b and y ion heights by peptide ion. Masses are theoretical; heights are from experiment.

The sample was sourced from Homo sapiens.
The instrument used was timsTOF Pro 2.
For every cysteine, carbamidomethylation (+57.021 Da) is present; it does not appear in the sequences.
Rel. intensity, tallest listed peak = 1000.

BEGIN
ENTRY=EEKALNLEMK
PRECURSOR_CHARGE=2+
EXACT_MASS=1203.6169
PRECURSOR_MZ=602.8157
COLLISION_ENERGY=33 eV
M/Z       I(rel)    Annotation
278.153   166       y2
387.187   407       b3
458.225   208       b4
571.309   360       b5
634.323   345       y5
747.407   525       y6
818.444   1000      y7
END

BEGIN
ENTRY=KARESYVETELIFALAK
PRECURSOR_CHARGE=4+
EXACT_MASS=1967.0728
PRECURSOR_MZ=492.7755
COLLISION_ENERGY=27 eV
M/Z       I(rel)    Annotation
275.173   67        y5(2+)
331.234   124       y3
368.193   513       b6(2+)
402.271   388       y4
417.727   484       b7(2+)
532.772   427       b9(2+)
549.340   471       y5
597.293   847       b10(2+)
653.836   408       b11(2+)
662.424   1000      y6
735.378   264       b6
775.508   156       y7
834.447   201       b7
963.489   248       b8
1064.537  261       b9
1193.580  229       b10
END

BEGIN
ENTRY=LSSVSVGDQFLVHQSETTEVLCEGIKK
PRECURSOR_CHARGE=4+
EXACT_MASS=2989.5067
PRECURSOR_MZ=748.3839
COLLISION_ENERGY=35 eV
M/Z       I(rel)    Annotation
387.224   687       b4
388.292   817       y3
445.313   160       y4
573.324   557       b6
574.356   626       y5
588.818   145       y10(2+)
630.346   527       b7
734.387   595       y6
747.379   389       y13(2+)
749.388   1000      b14(2+)
847.471   206       y7
879.938   786       y15(2+)
929.472   733       y16(2+)
946.539   366       y8
986.014   473       y17(2+)
1020.500  397       b10
1022.995  748       b19(2+)
1059.549  420       y18(2+)
1181.091  221       y20(2+)
1209.602  687       y21(2+)
1259.136  466       y22(2+)
1302.652  527       y23(2+)
END

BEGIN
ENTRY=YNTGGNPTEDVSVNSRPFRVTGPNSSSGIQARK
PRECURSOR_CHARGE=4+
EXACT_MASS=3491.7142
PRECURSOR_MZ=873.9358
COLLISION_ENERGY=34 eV
M/Z       I(rel)    Annotation
278.114   704       b2
607.247   1000      b6
704.300   537       b7
805.348   444       b8
1500.766  83        y28(2+)
END

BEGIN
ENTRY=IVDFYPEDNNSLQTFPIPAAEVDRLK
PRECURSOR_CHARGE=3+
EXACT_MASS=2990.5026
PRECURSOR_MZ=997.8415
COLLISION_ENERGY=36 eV
M/Z       I(rel)    Annotation
328.187   738       b3
475.255   393       b4
499.785   745       y9(2+)
638.318   483       b5
678.388   689       y12(2+)
735.371   565       b6
759.436   338       y6
998.563   427       y9
1007.042  710       y18(2+)
1129.077  634       y20(2+)
1177.603  890       y21(2+)
1259.135  779       y22(2+)
1332.669  1000      y23(2+)
1355.768  407       y12
1390.182  145       y24(2+)
END